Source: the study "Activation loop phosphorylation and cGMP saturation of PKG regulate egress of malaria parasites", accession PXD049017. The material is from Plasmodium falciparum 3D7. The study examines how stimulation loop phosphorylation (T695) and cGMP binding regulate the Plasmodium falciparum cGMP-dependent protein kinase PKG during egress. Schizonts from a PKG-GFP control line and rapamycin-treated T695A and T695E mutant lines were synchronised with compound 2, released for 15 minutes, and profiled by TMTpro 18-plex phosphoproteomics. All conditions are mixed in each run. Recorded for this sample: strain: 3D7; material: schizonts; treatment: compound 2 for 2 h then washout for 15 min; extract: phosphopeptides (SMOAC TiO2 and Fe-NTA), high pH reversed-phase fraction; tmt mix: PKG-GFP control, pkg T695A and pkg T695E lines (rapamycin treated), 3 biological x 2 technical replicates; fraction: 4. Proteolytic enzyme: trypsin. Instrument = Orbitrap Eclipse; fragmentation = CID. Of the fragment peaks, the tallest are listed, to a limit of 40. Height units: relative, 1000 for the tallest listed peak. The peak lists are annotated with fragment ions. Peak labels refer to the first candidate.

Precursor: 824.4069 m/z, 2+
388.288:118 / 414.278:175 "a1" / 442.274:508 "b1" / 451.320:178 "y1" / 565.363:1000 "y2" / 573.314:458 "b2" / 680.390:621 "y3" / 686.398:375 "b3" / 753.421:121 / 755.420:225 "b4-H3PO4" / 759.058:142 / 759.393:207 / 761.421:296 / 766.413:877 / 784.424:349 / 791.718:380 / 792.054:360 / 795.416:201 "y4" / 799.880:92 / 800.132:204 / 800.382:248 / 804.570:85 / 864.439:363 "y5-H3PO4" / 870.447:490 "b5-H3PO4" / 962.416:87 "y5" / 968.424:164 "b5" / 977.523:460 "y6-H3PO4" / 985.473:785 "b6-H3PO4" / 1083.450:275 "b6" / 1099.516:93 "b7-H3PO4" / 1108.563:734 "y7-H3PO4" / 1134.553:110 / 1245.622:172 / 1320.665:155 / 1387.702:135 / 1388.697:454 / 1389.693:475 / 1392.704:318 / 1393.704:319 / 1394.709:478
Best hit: [TMTpro]-HMLS[Phospho]DDNK[TMTpro] [high]
PTMs: a TMTpro tag on the N-terminus, phosphorylation on S4 and a TMTpro tag on K8
Molecular formula: C54[13C]14H113N14[15N]4O24PS
Mass error: +0.5 ppm
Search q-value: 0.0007
Protein match: Uncharacterized protein (PF3D7_1457900, Q8IKQ1)
Measured neutral mass: 1646.799 Da